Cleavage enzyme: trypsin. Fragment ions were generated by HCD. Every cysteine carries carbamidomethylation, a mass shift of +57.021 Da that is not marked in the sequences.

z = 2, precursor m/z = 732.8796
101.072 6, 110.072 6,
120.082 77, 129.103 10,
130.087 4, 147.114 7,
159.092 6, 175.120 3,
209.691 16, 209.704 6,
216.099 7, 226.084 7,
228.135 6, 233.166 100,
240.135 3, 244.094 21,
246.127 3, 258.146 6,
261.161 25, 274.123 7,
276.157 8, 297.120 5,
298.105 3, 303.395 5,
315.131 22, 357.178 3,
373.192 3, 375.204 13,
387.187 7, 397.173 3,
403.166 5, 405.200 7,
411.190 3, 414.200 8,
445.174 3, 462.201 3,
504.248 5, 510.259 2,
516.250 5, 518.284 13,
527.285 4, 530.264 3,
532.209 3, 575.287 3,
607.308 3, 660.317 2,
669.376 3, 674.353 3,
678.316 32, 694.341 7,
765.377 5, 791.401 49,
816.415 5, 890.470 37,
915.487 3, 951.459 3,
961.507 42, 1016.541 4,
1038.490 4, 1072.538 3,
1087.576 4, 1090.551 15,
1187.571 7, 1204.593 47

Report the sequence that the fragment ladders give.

The 2+ precursor ion, m/z 732.8796, has neutral mass 1463.745 Da.

Take water plus a proton (19.018) as the start and read the y series from the C-terminus:
y1 147.114: +128.096 = K
y2 276.157: +129.043 = E
y3 405.200: +129.043 = E
y4 518.284: +113.084 = L/I
y5 678.316: +160.032 = C(+57.02)
y6 791.401: +113.085 = L/I
y7 890.470: +99.069 = V
y8 961.507: +71.037 = A
y9 1090.551: +129.044 = E
y10 1204.593: +114.042 = N
The last y ion falls 260.16 short of MH+, which corresponds to a gap (could be F + L/I, in either order)

The b series goes from the N-terminus, and its starting value is a proton (1.007):
b2 261.161: +260.154 = a gap (could be F + L/I, in either order)
b3 375.204: +114.043 = N
b4 504.248: +129.044 = E
b5 575.287: +71.039 = A
b6 674.353: +99.066 = V

These steps get as far as [260.154]NEAVLCLEEK, leaving the gaps open. Read L as L or I.

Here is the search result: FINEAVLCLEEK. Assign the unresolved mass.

FI accounts for the 260.154 gap (calc. 260.152).
Whole peptide: calculated 1463.733 Da, measured 1463.745.

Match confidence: almost certain
Peak assignments: 120.082 = F immonium | 129.103 = y1-H2O | 130.087 = y1-NH3 | 147.114 = y1 | 216.099 = int NE-CO | 226.084 = int NE-H2O | 228.135 = int IN | 233.166 = a2 | 244.094 = int NE | 246.127 = int LC-CO | 258.146 = y2-H2O | 261.161 = b2 | 274.123 = int LC | 276.157 = y2 | 297.120 = int NEA-H2O | 315.131 = int NEA | 357.178 = int INE | 373.192 = int VLC | 375.204 = b3 | 387.187 = y3-H2O | 403.166 = int CLE | 405.200 = y3 | 414.200 = int NEAV | 504.248 = b4 | 516.250 = int LCLE | 518.284 = y4 | 532.209 = int CLEE | 575.287 = b5 | 674.353 = b6 | 678.316 = y5 | 791.401 = y6 | 890.470 = y7 | 961.507 = y8 | 1072.538 = y9-H2O | 1090.551 = y9 | 1187.571 = y10-NH3 | 1204.593 = y10